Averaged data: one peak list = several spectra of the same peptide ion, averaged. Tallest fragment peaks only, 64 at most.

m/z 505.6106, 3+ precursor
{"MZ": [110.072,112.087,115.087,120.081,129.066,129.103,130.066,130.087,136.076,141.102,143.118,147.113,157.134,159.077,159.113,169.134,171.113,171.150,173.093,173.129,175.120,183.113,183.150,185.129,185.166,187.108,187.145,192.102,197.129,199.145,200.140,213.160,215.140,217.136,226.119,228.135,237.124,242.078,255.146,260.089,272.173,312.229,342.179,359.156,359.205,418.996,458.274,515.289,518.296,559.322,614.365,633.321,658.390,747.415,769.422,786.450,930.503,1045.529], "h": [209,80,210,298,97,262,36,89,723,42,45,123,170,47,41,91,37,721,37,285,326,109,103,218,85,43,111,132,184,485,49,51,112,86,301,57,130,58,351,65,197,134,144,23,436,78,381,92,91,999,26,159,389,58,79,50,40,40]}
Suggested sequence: VVLASN(+0.98)GSQVTVSPR
Confidence: almost certain
Modifications: deamidation on N6; Chemical formula: C64H111N19O23; Intensity explained: 57%; Order taken from the database: A4-S5, G7-S8
Peak identities:
- Imm-R-NH3, 112.087
- internal LA-CO, 157.134
- internal AS, 159.077
- internal VS-CO, 159.113
- a2, 171.150
- y1, 175.120
- internal LA, 185.129
- internal VL-CO, 185.166
- internal VS, 187.108
- b2, 199.145
- internal QV-CO, 200.140
- internal VL, 213.160
- internal QV, 228.135
- internal SN(+0.98)G-H2O, 242.078
- y2-NH3, 255.146
- internal SN(+0.98)G, 260.089
- y2, 272.173
- b3, 312.229
- y3-NH3, 342.179
- y3, 359.205
- y4, 458.274
- y5, 559.322
- y6, 658.390
- y7-NH3, 769.422
- y7, 786.450
- y9, 930.503
- y10, 1045.529

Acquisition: organism=Escherichia coli. Fragmentation = HCD.